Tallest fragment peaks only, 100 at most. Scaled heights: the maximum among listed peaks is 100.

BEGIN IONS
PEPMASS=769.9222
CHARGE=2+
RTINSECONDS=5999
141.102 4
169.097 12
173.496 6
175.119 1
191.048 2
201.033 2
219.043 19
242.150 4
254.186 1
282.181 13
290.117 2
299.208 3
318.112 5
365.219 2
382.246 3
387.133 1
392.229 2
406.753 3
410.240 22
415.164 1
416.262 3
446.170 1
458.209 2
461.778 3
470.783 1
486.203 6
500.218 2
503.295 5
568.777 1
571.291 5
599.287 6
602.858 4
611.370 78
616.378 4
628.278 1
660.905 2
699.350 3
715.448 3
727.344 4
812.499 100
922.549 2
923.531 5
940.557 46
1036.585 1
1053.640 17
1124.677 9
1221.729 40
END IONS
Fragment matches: 141.102: PA-CO internal; 169.097: PA internal; 175.119: y1; 191.048: a2; 201.033: b2-H2O; 219.043: b2; 242.150: IQ internal; 282.181: PAI internal; 290.117: a3; 318.112: b3; 406.753: y8^2+; 410.240: PAIQ internal; 415.164: b4; 416.262: y4; 458.209: a5; 461.778: y9-H2O^2+; 470.783: y9^2+; 486.203: b5; 503.295: y5; 571.291: a6; 599.287: b6; 602.858: y12-NH3^2+; 611.370: y12^2+; 616.378: y6; 660.905: y13^2+; 699.350: a7; 715.448: y7; 727.344: b7; 812.499: y8; 922.549: y9-H2O; 923.531: y9-NH3; 940.557: y9; 1053.640: y10; 1124.677: y11; 1221.729: y12
Ranking:
#1 C(cm)GVPAIQPVLSGLAR: very high
Modifications: carboxymethylation on C1; Calculated mass: 1537.8286 Da; Bond coverage: 11 of 14; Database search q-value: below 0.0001; Residues whose order the peaks leave open: C1-G2, G12-A14

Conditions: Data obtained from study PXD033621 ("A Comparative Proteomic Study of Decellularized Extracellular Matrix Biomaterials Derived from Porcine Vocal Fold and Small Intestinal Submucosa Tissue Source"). Organism of origin: Sus scrofa. Recorded for this sample: material: vocal fold; treatment: decellularized. Protease for the digest: trypsin. Acquisition was done on Orbitrap Fusion.